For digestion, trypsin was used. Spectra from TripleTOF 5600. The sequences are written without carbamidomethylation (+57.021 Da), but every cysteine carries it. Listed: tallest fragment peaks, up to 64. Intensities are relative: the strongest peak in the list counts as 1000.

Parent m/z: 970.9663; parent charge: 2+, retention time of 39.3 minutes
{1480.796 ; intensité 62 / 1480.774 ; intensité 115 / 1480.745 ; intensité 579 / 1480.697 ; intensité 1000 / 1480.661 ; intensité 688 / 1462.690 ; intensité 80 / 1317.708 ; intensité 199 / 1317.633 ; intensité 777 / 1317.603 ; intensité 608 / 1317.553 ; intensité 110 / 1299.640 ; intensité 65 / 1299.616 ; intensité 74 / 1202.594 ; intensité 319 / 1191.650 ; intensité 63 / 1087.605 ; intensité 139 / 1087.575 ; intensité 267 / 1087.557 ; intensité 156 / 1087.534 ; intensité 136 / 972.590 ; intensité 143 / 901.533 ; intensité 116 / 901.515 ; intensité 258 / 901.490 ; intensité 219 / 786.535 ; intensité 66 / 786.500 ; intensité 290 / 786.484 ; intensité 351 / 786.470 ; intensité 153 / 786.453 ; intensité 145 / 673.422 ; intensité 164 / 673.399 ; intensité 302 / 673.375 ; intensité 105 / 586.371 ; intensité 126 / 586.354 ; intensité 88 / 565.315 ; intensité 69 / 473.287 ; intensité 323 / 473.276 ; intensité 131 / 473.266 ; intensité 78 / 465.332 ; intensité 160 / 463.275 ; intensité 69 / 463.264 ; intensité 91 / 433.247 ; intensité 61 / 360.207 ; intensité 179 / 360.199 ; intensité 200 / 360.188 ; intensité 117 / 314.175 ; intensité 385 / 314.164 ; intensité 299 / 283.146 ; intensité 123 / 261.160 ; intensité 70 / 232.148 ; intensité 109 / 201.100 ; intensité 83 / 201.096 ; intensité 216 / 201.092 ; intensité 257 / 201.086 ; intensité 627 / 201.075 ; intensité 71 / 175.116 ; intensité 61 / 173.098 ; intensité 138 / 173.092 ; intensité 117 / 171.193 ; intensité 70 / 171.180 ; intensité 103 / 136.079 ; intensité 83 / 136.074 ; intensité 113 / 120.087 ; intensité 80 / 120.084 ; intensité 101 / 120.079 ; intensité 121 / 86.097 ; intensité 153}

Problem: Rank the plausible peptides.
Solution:
* AELFYDDDADLSIIQGR	almost certain

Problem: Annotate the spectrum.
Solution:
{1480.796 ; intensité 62 unassigned / 1480.774 ; intensité 115 unassigned / 1480.745 ; intensité 579 unassigned / 1480.697 ; intensité 1000 y13 / 1480.661 ; intensité 688 unassigned / 1462.690 ; intensité 80 y13-H2O / 1317.708 ; intensité 199 unassigned / 1317.633 ; intensité 777 y12 / 1317.603 ; intensité 608 unassigned / 1317.553 ; intensité 110 unassigned / 1299.640 ; intensité 65 unassigned / 1299.616 ; intensité 74 y12-H2O / 1202.594 ; intensité 319 y11 / 1191.650 ; intensité 63 unassigned / 1087.605 ; intensité 139 unassigned / 1087.575 ; intensité 267 y10 / 1087.557 ; intensité 156 unassigned / 1087.534 ; intensité 136 unassigned / 972.590 ; intensité 143 unassigned / 901.533 ; intensité 116 unassigned / 901.515 ; intensité 258 y8 / 901.490 ; intensité 219 unassigned / 786.535 ; intensité 66 unassigned / 786.500 ; intensité 290 unassigned / 786.484 ; intensité 351 y7 / 786.470 ; intensité 153 unassigned / 786.453 ; intensité 145 unassigned / 673.422 ; intensité 164 unassigned / 673.399 ; intensité 302 y6 / 673.375 ; intensité 105 unassigned / 586.371 ; intensité 126 y5 / 586.354 ; intensité 88 unassigned / 565.315 ; intensité 69 unassigned / 473.287 ; intensité 323 y4 / 473.276 ; intensité 131 unassigned / 473.266 ; intensité 78 unassigned / 465.332 ; intensité 160 unassigned / 463.275 ; intensité 69 unassigned / 463.264 ; intensité 91 unassigned / 433.247 ; intensité 61 unassigned / 360.207 ; intensité 179 unassigned / 360.199 ; intensité 200 y3 / 360.188 ; intensité 117 unassigned / 314.175 ; intensité 385 b3 / 314.164 ; intensité 299 unassigned / 283.146 ; intensité 123 unassigned / 261.160 ; intensité 70 int. LF / 232.148 ; intensité 109 unassigned / 201.100 ; intensité 83 unassigned / 201.096 ; intensité 216 unassigned / 201.092 ; intensité 257 unassigned / 201.086 ; intensité 627 b2 / 201.075 ; intensité 71 unassigned / 175.116 ; intensité 61 y1 / 173.098 ; intensité 138 unassigned / 173.092 ; intensité 117 a2 / 171.193 ; intensité 70 unassigned / 171.180 ; intensité 103 unassigned / 136.079 ; intensité 83 unassigned / 136.074 ; intensité 113 Imm-Y / 120.087 ; intensité 80 unassigned / 120.084 ; intensité 101 unassigned / 120.079 ; intensité 121 Imm-F / 86.097 ; intensité 153 Imm-L/I}

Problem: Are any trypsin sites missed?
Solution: None.

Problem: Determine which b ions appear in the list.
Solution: b2 and b3.

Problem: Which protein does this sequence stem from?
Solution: Ketol-acid reductoisomerase (NADP(+)) (ilvC, A0A423UYU1), residues 2 to 18.

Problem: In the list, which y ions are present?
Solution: y1, y3, y4, y5, y6, y7, y8, y10, y11, y12 and y13.